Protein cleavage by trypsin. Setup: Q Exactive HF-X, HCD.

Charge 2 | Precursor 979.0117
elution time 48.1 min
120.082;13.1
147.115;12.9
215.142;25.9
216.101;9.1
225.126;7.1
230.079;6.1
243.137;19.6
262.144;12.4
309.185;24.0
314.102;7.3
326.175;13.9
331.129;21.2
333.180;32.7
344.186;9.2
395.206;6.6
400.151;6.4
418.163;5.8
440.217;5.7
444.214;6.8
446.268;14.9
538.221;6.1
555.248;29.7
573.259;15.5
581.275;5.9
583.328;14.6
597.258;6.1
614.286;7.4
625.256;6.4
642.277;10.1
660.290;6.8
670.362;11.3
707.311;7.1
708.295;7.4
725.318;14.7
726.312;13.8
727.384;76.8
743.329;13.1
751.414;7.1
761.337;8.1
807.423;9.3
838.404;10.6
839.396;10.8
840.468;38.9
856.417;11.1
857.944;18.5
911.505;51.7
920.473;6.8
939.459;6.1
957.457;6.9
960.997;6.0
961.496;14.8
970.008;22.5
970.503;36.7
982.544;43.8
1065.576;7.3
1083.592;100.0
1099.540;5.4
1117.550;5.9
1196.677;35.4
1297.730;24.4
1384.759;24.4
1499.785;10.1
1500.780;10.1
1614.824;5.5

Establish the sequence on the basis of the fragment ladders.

The precursor appears at m/z 979.0117 with charge 2+; its neutral mass is 1956.009 Da.

y series, read from the C-terminus, starting from water plus a proton (19.018):
y1 147.115: +128.097 = K
y2 262.144: +115.029 = D
y3 333.180: +71.036 = A
y4 446.268: +113.088 = L/I
y5 583.328: +137.060 = H
y6 670.362: +87.034 = S
y7 727.384: +57.022 = G
y8 840.468: +113.084 = L/I
y9 911.505: +71.037 = A
y10 982.544: +71.039 = A
y11 1083.592: +101.048 = T
y12 1196.677: +113.085 = L/I
y13 1297.730: +101.053 = T
y14 1384.759: +87.029 = S
y15 1499.785: +115.026 = D
Remaining mass between the last y ion and MH+: 457.23 = a gap that this step does not resolve

Reading the b ions from the N-terminus, with a proton (1.007) as the start:
b2 243.137: +242.130 = possibly E + L/I, or K + N (order not shown)
b3 344.186: +101.049 = T
b5 573.259: +229.073 = possibly D + N (order not shown)
b6 660.290: +87.031 = S
b7 761.337: +101.047 = T
b(n) 1117.550: +356.213 = a gap that this step does not resolve

Given the precursor mass, the b ion at 344.186 and the y ion at 1499.785 break bonds that are 114.05 apart: N

Putting the steps together: <242.130>TNDSTLTAALGSHLADK. This is not a full sequence. L stands for leucine or isoleucine, which have the same mass.

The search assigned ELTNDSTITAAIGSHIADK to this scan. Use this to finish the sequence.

EL weighs 242.127, for the gap of 242.130.
Peptide mass: 1955.980 Da (calculated).

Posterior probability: 0.99
What each peak is: 147.12 (y1), 262.14 (y2), 333.18 (y3), 446.27 (y4), 583.33 (y5), 670.36 (y6), 727.38 (y7), 840.47 (y8), 911.51 (y9), 982.54 (y10), 1083.59 (y11), 1196.68 (y12), 1297.73 (y13), 1384.76 (y14), 1499.79 (y15), 807.42 (y16(2+)), 857.94 (y17(2+)), 243.14 (b2), 344.19 (b3), 573.26 (b5), 660.29 (b6), 761.34 (b7), 1117.55 (b11), 1065.58 (y11-18), 225.13 (b2-18), 326.18 (b3-18), 440.22 (b4-18), 555.25 (b5-18), 642.28 (b6-18), 743.33 (b7-18), 856.42 (b8-18), 957.46 (b9-18), 1099.54 (b11-18), 215.14 (a2), 970.01 (prec-18(2+)), 970.50 (prec-17(2+)), 216.10 (internal TN), 230.08 (internal ND), 331.13 (internal TND), 395.21 (internal IGSH), 418.16 (internal TNDS), 444.21 (internal LTND), 1500.78 (y15 13C)